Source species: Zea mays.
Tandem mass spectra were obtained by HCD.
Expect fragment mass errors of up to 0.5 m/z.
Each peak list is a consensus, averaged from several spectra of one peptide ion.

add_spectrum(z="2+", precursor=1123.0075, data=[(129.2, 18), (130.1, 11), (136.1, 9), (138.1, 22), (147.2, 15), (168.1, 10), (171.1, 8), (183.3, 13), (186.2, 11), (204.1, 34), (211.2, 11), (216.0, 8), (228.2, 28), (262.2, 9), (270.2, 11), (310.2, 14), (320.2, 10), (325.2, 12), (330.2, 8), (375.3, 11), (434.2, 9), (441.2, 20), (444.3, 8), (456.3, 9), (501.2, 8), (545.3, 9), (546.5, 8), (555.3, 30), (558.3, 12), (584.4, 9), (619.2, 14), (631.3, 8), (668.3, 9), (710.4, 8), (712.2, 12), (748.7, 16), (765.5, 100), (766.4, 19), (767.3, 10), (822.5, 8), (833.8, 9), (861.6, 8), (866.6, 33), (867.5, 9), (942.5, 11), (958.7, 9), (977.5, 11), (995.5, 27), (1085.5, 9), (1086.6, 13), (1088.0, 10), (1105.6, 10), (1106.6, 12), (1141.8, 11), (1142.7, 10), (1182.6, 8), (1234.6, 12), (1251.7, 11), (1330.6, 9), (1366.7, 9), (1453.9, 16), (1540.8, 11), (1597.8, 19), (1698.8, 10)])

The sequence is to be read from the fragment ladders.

Neutral mass 2244.000 Da (precursor m/z 1123.0075, 2+).

Start at 19.018 (water plus a proton) and follow the y series from the C-terminus:
y1 147.2: +128.2 = K/Q
y2 310.2: +163.0 = Y
y3 441.2: +131.0 = M
y4 555.3: +114.1 = N
y5 668.3: +113.0 = L/I
y6 765.5: +97.2 = P
y7 866.6: +101.1 = T
y8 995.5: +128.9 = E
y10 1251.7: +256.2 = maybe K/Q + K/Q
y11 1366.7: +115.0 = D
y12 1453.9: +87.2 = S
y13 1540.8: +86.9 = S
y14 1597.8: +57.0 = G
y15 1698.8: +101.0 = T
Gap between the last y ion and the whole peptide (MH+): 546.2 = a stretch that the mass alone does not identify

b ladder (N-terminus first), start = proton (1.007):
b2 228.2: +227.2 = tentatively A + R, or K/Q + V, or L/I + N, order unknown
b3 375.3: +147.1 = F

b 375.3 plus y 1698.8 differs from the neutral mass plus two protons by 171.9 = tentatively A + T, or D + G, order unknown

These singly charged ions give only part of the sequence: {227.2}F{171.9}TGSSD{256.2}ETPLNMY(K/Q). Mass does not tell L from I, so L stands for either.

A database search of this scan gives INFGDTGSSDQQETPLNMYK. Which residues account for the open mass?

The gap of 227.2 is IN, calculated 227.127.
The gap of 171.9 is GD, calculated 172.048.
The gap of 256.2 is QQ, calculated 256.117.
The peptide's calculated mass is 2244.000 Da.

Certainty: 99%
Marked peaks:
y1-H2O 129.2
imm(Y) 136.1
y1 147.2
b2-NH3 211.2
b2 228.2
y2 310.2
b3 375.3
y3 441.2
y4 555.3
b6-NH3 631.3
y5 668.3
y6 765.5
y6 isotope 766.4
b9-H2O 861.6
y7 866.6
y7 isotope 867.5
b10-NH3 or y8-H2O 977.5
y8 995.5
b11-NH3 or y9-H2O 1105.6
y9-NH3 1106.6
y10-NH3 1234.6
y10 1251.7
y11 1366.7
y12 1453.9
y13 1540.8
y14 1597.8
y15 1698.8